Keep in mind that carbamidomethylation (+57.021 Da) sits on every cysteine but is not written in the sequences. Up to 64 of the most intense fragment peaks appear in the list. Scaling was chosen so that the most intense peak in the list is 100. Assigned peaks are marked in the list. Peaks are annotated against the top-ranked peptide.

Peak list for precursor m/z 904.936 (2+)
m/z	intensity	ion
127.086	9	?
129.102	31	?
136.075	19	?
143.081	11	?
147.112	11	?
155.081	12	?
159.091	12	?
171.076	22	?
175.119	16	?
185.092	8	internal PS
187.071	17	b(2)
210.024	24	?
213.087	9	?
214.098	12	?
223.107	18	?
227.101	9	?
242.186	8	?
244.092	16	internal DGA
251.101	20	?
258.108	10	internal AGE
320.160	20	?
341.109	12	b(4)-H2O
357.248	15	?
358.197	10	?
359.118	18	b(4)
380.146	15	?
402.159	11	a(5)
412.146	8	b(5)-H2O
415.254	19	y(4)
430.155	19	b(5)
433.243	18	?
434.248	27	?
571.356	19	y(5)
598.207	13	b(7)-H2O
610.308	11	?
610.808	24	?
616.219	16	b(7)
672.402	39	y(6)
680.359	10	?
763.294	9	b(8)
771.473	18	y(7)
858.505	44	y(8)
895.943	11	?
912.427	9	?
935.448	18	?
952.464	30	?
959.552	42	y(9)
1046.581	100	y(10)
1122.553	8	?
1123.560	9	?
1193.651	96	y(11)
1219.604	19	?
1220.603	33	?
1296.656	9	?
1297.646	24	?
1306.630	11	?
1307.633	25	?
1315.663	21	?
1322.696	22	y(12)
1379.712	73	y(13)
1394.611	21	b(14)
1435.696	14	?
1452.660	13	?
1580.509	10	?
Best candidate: ADDGAGEFSTSVTRPSVL, probability 99%
Mods: none; Calculated mass: 1807.8588 Da; Taxon: Homo sapiens; Neutral mass: 1807.857 Da; Residues the ladder does not order: A1-D2, D3-G4, P15-L18

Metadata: Taxonomy: Homo sapiens. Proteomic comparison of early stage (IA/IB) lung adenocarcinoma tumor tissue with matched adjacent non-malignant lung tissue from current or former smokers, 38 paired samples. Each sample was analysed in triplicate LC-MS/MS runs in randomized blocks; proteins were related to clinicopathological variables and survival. Sample conditions: material: lung tissue; clinical group: lung adenocarcinoma tumor; method: nanoLC-MS/MS, Q Exactive Plus, data-dependent, label-free. The peptide ions were fragmented by HCD.